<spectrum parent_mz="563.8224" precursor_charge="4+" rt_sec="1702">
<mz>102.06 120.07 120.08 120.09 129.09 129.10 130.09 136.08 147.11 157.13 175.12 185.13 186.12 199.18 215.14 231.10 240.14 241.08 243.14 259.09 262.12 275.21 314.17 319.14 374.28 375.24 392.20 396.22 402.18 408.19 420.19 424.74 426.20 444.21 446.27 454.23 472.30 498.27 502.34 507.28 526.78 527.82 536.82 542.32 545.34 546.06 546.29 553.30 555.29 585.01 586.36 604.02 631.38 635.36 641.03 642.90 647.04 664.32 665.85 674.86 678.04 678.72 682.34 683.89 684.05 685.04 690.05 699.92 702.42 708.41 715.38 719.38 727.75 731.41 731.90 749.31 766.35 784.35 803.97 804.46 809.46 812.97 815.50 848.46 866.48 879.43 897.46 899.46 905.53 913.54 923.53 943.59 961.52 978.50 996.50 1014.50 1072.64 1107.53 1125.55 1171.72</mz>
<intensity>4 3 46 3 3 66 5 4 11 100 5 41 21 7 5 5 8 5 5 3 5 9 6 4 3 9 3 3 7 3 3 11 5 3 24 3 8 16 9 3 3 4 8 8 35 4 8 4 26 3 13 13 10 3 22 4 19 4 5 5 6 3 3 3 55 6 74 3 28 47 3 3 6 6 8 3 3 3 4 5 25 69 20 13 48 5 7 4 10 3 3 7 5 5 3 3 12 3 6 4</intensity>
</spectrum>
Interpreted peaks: {"147.11": "y1+", "275.21": "y2+", "374.28": "y3+", "502.34": "y5+", "631.38": "y6+", "702.42": "y7+", "815.50": "y8+", "943.59": "y9+", "472.30": "y9++", "1072.64": "y10+", "536.82": "y10++", "1171.72": "y11+", "586.36": "y11++", "642.90": "y12++", "699.92": "y13++", "812.97": "y15++", "542.32": "y15+++", "905.53": "y17++", "604.02": "y17+++", "647.04": "y18+++", "690.05": "y19+++", "727.75": "y20+++", "546.06": "y20++++", "185.13": "b2+", "314.17": "b3+", "719.38": "b13++", "129.10": "y1-H2O+", "130.09": "y1-NH3+", "527.82": "y10-H2O++", "803.97": "y15-H2O++", "804.46": "y15-NH3++", "157.13": "a2+", "186.12": "int GK", "215.14": "int LE-CO", "231.10": "int EE-CO", "241.08": "int EE-H2O", "243.14": "int LE", "259.09": "int EE", "444.21": "int EEGK", "454.23": "int PENI", "553.30": "int PENIV", "682.34": "int PENIVE", "102.06": "E immonium"}
Best match: ALEEGKPENIVEKIAEGAVKK [near certain, 99%]
Elemental formula: C99H170N26O33
Calculated mass: 2251.2424 Da
Intensity explained: 53%
Bonds covered: 17 of 20
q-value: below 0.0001
From protein: Elongation factor Ts (tsf, Q72DQ6)
Organism: Nitratidesulfovibrio vulgaris
Neutral mass: 2251.260 Da
Order taken from the database: G5-K6, P7-E8, G17-A18
Likely co-fragmented peptide: GGFGTYVASIR (2+), giving y1+ 175.12, b3+ 262.12, b4+ 319.14, y3+ 375.24, b5+ 420.19, y4+ 446.27, y5+ 545.34, y6+ 708.41, y7+ 809.46, y8+ 866.48

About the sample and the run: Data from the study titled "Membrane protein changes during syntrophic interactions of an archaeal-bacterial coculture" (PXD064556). Species listed for the study: Nitratidesulfovibrio vulgaris str. Hildenborough and Methanococcus maripaludis S2. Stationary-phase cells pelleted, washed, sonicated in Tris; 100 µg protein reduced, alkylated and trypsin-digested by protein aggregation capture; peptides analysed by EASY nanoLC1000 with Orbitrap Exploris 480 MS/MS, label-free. Recorded for this sample: material: whole cells; medium: CCMA medium, anaerobic, 37 °C; time: stationary phase. Enzyme: trypsin. Spectra were acquired by HCD fragmentation; the instrument was Orbitrap Exploris 480.